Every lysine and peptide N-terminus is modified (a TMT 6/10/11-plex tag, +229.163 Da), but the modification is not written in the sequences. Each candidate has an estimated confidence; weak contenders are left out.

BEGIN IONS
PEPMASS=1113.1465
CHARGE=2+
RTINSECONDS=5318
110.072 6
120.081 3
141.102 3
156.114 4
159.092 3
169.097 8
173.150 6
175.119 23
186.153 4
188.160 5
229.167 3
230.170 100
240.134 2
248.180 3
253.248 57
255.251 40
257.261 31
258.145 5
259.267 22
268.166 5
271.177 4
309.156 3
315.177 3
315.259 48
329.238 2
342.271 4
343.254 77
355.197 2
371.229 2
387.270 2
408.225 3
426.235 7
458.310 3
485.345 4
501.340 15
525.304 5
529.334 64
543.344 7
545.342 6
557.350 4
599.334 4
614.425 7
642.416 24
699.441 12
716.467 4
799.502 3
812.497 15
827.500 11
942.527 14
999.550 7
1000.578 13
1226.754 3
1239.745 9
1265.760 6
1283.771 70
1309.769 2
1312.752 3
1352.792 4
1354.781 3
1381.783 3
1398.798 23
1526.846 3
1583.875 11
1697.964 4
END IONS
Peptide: IWIGQN(deam)GLLSTPAVSAVIR
Probability: 0.99
Monoisotopic mass: 2224.2782 Da; Mass error: +0.1 ppm; Cleavages seen: 14 of 18; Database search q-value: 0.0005; Neutral mass: 2224.278 Da
Identified fragments: 141.10 (internal PA-CO), 159.09 (W immonium), 169.10 (internal PA), 175.12 (y1), 230.17 (whole tag), 240.13 (internal AVS-H2O), 258.15 (internal AVS), 268.17 (internal PAV), 271.18 (y2-NH3), 315.26 (a1), 343.25 (b1), 355.20 (internal PAVS), 371.23 (internal GLLS), 387.27 (y3), 426.24 (internal PAVSA), 458.31 (y4), 501.34 (a2), 525.30 (internal PAVSAV), 529.33 (b2), 545.34 (y5), 614.43 (a3), 642.42 (b3), 699.44 (b4), 799.50 (a5), 812.50 (y8), 827.50 (b5), 942.53 (b6), 999.55 (b7), 1000.58 (y10), 1226.75 (y12), 1265.76 (y13-H2O), 1283.77 (y13), 1312.75 (b10), 1381.78 (y14-NH3), 1398.80 (y14), 1526.85 (y15), 1583.88 (y16)

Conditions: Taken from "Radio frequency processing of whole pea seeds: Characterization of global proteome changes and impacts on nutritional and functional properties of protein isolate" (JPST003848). Sample from Lathyrus oleraceus subsp. oleraceus. Recorded for this sample: material: seed protein isolate. Digestion was done with trypsin. The instrument used was Q Exactive.